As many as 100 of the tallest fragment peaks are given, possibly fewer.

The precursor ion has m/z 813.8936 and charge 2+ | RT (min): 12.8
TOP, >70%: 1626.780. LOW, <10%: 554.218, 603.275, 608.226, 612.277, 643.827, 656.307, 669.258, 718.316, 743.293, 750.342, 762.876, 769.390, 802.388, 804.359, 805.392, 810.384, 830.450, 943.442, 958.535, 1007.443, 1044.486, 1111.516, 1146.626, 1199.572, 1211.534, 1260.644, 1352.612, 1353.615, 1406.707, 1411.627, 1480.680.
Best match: YGFDADKHAAYIQK
Reliability: 90%
Elemental formula: C75H107N19O22
Theoretical neutral mass: 1625.7838 Da
Precursor error: -6.9 ppm
Share of listed intensity explained: 81%
Bond coverage: 6 of 13
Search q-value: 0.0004
Measured neutral mass: 1625.773 Da
What each peak is: 554.218 [b5+]; 669.258 [b6+]; 805.392 [p-NH3++]; 830.450 [y7+]; 958.535 [y8+]; 1352.612 [b12+]; 1353.615 [b12+ isotope]; 1406.707 [y12+]; 1480.680 [b13+]; 1626.780 [p+]

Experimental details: Digest: trypsin. MS/MS acquired on timsTOF Pro.